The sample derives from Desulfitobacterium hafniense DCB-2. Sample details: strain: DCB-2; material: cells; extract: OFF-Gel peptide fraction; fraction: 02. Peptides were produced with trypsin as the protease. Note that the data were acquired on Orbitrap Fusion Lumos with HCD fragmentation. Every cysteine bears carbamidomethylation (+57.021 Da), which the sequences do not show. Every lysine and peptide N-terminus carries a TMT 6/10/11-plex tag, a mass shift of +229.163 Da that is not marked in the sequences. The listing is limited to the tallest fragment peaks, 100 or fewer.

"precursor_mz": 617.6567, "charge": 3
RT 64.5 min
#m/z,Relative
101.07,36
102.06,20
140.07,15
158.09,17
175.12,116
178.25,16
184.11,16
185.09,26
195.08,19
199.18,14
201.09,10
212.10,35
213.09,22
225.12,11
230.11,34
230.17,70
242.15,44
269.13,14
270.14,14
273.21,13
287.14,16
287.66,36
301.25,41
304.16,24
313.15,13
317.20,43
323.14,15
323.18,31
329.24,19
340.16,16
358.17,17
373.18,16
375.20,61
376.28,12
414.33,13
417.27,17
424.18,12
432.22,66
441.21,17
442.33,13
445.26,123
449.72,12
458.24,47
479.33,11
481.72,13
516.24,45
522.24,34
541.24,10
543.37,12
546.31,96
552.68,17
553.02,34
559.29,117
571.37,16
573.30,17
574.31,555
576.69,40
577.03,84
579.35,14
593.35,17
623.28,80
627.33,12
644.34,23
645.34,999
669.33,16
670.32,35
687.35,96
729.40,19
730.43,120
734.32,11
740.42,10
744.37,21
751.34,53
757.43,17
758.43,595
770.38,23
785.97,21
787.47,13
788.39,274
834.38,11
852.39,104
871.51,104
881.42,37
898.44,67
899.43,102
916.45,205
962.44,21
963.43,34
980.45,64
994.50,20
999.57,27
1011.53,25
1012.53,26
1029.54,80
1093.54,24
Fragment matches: 175.12 -> y1; 304.16 -> y2; 375.20 -> y3; 522.24 -> y4; 623.28 -> y5; 751.34 -> y6; 852.39 -> y7; 980.45 -> y8; 1093.54 -> y9; 317.20 -> b1; 445.26 -> b2; 574.31 -> b3; 645.34 -> b4; 758.43 -> b5; 871.51 -> b6; 999.57 -> b7; 158.09 -> y1-NH3; 287.14 -> y2-NH3; 358.17 -> y3-NH3; 458.24 -> y4-CH4SO; 559.29 -> y5-CH4SO; 687.35 -> y6-CH4SO; 734.32 -> y6-NH3; 788.39 -> y7-CH4SO; 834.38 -> y7-H2O; 916.45 -> y8-CH4SO; 962.44 -> y8-H2O; 963.43 -> y8-NH3; 481.72 -> y8-H2O²⁺; 1029.54 -> y9-CH4SO; 627.33 -> b4-H2O; 740.42 -> b5-H2O; 417.27 -> a2; 546.31 -> a3; 730.43 -> a5; 201.09 -> internal-EA; 212.10 -> internal-QT-H2O; 230.11 -> internal-QT; 242.15 -> internal-IQ; 101.07 -> Imm-Q; 102.06 -> Imm-E; 230.17 -> whole tag
Likeliest peptide: SQEAIIQTQTM[+15.9949]AER
Confidence: almost certain
Also possible: none
Elemental formula: C73[13C]4H132N21[15N]O28S | Precursor error: +4.1 ppm | Share of listed intensity explained: 78% | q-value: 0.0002 | Precursor neutral mass: 1849.948 Da | Order not fixed by the main ion series: none